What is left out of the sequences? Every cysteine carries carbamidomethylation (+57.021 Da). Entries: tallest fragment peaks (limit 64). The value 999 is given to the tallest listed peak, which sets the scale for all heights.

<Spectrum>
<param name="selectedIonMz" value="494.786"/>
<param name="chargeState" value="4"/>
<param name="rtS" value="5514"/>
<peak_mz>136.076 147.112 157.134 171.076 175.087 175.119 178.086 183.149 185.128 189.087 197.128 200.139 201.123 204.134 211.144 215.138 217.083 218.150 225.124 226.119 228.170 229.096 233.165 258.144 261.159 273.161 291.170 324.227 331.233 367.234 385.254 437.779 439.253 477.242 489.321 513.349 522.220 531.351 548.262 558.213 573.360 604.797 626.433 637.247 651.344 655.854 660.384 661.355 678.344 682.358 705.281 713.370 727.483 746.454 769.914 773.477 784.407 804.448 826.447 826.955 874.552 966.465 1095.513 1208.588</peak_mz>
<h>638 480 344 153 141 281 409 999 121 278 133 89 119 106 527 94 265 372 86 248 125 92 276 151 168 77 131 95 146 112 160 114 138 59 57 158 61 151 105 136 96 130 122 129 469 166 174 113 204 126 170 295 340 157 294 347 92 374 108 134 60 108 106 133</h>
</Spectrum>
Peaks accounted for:
m/z 147.112: y1 +K
m/z 218.150: y2 +A
m/z 331.233: y3 +L
m/z 573.360: y5 +EL
m/z 655.854: y11++
m/z 713.370: y12++ +N[Deamidated]
m/z 769.914: y13++ +L
m/z 826.447: y14++ +L
m/z 228.170: b2 +VK
m/z 200.139: y2-H2O
m/z 201.123: y2-NH3
m/z 211.144: b2-NH3
m/z 324.227: int. PLL
m/z 439.253: int. PLLN[Deamidated]
m/z 826.955: y14++ M+1
Suggested sequence: VKPLLN[Deamidated]SIRHEDELLAK [98%]
Molecular formula: C88H150N24O27
Monoisotopic mass: 1975.1102 Da
Bonds covered: 9 of 16
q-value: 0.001
Protein match: Myosin-9 (Myh9, Q8VDD5)
Residues: 834-850
Taxon: Mus musculus
Observed mass: 1975.115 Da

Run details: The specimen is from Mus musculus. Experimental condition: material: whole brain lysate immunoprecipitate; treatment: anti-Gαo IP, GTPγS; dose: 100 µM nucleotide; extract: gel plug in-gel tryptic digest. Peptides were produced with trypsin as the protease. Instrument = Q Exactive Plus.